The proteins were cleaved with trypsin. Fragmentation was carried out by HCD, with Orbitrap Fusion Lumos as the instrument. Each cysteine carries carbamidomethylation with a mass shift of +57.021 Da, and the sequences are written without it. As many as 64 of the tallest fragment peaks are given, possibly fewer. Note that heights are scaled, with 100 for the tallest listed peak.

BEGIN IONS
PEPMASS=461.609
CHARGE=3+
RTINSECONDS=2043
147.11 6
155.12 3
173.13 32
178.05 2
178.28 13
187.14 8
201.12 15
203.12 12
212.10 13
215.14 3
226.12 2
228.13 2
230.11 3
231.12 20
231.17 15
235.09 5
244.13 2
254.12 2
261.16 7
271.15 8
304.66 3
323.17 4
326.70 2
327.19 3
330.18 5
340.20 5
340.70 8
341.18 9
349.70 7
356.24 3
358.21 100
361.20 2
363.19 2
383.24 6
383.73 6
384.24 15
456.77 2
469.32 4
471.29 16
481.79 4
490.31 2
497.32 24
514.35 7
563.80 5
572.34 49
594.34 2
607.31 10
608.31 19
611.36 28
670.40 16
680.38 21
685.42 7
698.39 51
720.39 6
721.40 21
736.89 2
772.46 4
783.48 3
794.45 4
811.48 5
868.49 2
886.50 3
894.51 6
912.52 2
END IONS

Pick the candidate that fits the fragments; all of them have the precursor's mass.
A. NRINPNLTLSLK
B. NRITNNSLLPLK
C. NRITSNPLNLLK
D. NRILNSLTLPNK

NRILNSLTLPNK, choice D.

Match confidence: 99%
Assigned peaks: 358.21 y3 | 698.39 b6 | 572.34 y5 | 173.13 internal-SL-CO | 611.36 b5 | 497.32 b4 | 680.38 b6-H2O | 471.29 y4 | 670.40 a6 | 201.12 internal-SL | 384.24 b3 | 212.10 internal-PN | 341.18 y3-NH3 | 340.70 b6-H2O 2+ | 187.14 internal-LT-CO | 271.15 b2 | 685.42 y6 | 261.16 y2 | 349.70 b6 2+ | 894.51 b8-H2O | 147.11 y1 | 811.48 b7 | 340.20 y3-H2O | 772.46 y7 | 469.32 a4 | 794.45 b7-NH3 | 783.48 a7 | 356.24 a3 | 215.14 internal-LT | 886.50 y8 | 244.13 y2-NH3 | 456.77 b8 2+ | 912.52 b8 | 254.12 b2-NH3 | 868.49 y8-H2O | 228.13 internal-LN | 594.34 b5-NH3